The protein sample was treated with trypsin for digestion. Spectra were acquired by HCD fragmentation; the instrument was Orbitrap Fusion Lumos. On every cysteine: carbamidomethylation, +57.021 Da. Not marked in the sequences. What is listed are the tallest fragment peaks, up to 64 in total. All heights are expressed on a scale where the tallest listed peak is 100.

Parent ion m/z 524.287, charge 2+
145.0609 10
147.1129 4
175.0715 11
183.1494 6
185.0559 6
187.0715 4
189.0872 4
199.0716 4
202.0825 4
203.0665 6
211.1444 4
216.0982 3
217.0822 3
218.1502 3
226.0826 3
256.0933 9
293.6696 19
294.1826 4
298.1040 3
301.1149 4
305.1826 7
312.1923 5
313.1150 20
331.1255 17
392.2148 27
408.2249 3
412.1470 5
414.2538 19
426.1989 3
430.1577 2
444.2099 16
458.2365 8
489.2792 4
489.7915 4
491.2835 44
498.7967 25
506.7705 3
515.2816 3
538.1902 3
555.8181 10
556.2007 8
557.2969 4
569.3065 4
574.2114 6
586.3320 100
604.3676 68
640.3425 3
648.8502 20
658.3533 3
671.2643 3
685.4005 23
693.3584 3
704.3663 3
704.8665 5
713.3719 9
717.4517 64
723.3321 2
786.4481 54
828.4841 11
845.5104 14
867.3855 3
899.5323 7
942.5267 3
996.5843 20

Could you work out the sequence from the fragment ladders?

The precursor at m/z 524.287 with charge 2+ has a neutral mass of 1046.559 Da.

y ladder, read from the C-terminal end, beginning with water plus a proton (19.018):
y1 147.1129: +128.0951 = K
y2 218.1502: +71.0373 = A
y3 305.1826: +87.0324 = S
y4 392.2148: +87.0322 = S
y5 491.2835: +99.0687 = V
y6 604.3676: +113.0841 = L/I
y7 717.4517: +113.0841 = L/I
y8 845.5104: +128.0587 = Q
From the last y ion to the whole peptide (MH+): 202.06 = a gap (could be D + S, in either order)

With a proton (1.007) as the starting point, the b ladder from the N-terminus reads:
b2 203.0665: +202.0592 = a gap (could be A + M, or D + S, in either order)
b3 331.1255: +128.0590 = Q
b4 444.2099: +113.0844 = L/I
b5 557.2969: +113.0870 = L/I

These singly charged ions give only part of the sequence: <gap 202.0592>QLLVSSAK. Leu and Ile weigh the same, so both are written L.

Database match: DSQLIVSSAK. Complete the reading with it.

DS weighs 202.059, for the gap of 202.0592.
Whole peptide: calculated 1046.561 Da, measured 1046.559.

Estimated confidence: secure
Peak identities: 147.1129 (y1+), 218.1502 (y2+), 305.1826 (y3+), 392.2148 (y4+), 491.2835 (y5+), 604.3676 (y6+), 717.4517 (y7+), 845.5104 (y8+), 203.0665 (b2+), 331.1255 (b3+), 444.2099 (b4+), 557.2969 (b5+), 828.4841 (y8-NH3+), 414.2538 (y8-H2O++), 185.0559 (b2-H2O+), 313.1150 (b3-H2O+), 426.1989 (b4-H2O+), 175.0715 (a2+), 515.2816 (precursor-H2O++), 216.0982 (internal SQ)
Looks chimeric with: GSEGENPLTVPGREK (3+), giving 145.0609 (b2+), 489.2792 (y4+), 574.2114 (b6+), 586.3320 (y5+), 671.2643 (b7+), 685.4005 (y6+), 786.4481 (y7+), 899.5323 (y8+), 996.5843 (y9+)